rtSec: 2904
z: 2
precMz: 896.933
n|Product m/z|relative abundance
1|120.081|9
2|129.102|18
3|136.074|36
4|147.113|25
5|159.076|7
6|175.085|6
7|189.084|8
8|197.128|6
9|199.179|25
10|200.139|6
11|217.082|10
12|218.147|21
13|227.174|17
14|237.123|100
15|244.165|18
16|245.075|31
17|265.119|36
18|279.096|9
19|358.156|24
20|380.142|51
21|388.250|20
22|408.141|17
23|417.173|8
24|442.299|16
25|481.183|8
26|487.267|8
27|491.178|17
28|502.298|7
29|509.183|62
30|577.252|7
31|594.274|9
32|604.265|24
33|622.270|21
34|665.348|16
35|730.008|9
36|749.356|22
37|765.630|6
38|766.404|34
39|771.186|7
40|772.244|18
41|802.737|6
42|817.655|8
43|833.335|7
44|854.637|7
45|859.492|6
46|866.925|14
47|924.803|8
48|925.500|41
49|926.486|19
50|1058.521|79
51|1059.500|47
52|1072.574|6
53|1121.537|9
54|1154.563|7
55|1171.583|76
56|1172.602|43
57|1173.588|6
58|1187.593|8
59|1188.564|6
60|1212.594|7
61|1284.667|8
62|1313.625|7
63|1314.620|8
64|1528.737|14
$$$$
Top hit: TYDEILYETYNGIAK
Confidence: 99%
Other possibilities: none close
Elemental formula: C82H121N17O28; Monoisotopic mass: 1791.8567 Da; Intensity explained: 65%; Cleavages seen: 11 of 14; Organism: Bacillus subtilis; Neutral mass: 1791.851 Da; Order taken from the database: T1-Y2, Y7-E8, G12-I13
Assignments:
mz,ion
237.12,a2
1058.52,y9
1171.58,y10
509.18,b4
380.14,b3
136.07,Imm-Y
265.12,b2
766.40,y7
245.08,internal DE
147.11,y1
199.18,internal IL-28
358.16,internal DEI
604.27,b5-18
218.15,y2
622.27,b5
388.25,y4
129.10,y1-18
227.17,internal IL
491.18,b4-18
665.35,y6
1528.74,y13
217.08,internal DE-28
279.10,internal YD
594.27,a5
1284.67,y11
502.30,y5
1154.56,y10-17
200.14,y2-18

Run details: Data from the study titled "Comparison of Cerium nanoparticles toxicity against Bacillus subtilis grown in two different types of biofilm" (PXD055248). Organism(s): Bacillus subtilis. Recorded for this sample: strain: NCIB3610. The proteins had been digested by trypsin. Which instrument? Q Exactive.